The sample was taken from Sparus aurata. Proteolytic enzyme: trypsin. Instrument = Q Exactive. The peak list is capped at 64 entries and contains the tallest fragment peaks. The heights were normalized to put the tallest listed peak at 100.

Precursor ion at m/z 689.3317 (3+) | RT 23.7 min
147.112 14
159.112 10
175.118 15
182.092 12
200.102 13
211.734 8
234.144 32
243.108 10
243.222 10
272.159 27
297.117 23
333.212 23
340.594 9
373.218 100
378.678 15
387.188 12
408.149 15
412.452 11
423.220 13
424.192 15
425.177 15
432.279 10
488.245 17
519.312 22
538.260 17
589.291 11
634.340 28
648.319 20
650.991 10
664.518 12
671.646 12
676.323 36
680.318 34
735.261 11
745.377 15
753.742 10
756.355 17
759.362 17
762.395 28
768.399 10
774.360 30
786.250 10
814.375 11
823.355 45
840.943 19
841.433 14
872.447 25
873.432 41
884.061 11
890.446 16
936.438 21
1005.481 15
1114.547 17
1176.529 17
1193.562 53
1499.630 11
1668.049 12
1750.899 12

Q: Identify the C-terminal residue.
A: The residue is lysine (K).

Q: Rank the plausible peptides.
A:
* IKEDSNSVSTDQQDSVVSK, probability 0.99

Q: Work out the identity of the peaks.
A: y1 147.112; y2 234.144; y3 333.212; y4 432.279; y5 519.312; y6 634.340; y7 762.395; y8 890.446; y9 1005.481; y11 1193.562; b7 774.360; b8 873.432; b11 1176.529; y7-17 745.377; y8-18 872.447; b7-18 756.355; b7-18^2 378.678

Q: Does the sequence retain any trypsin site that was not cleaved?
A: Yes, 1; the enzyme did not cut after K2.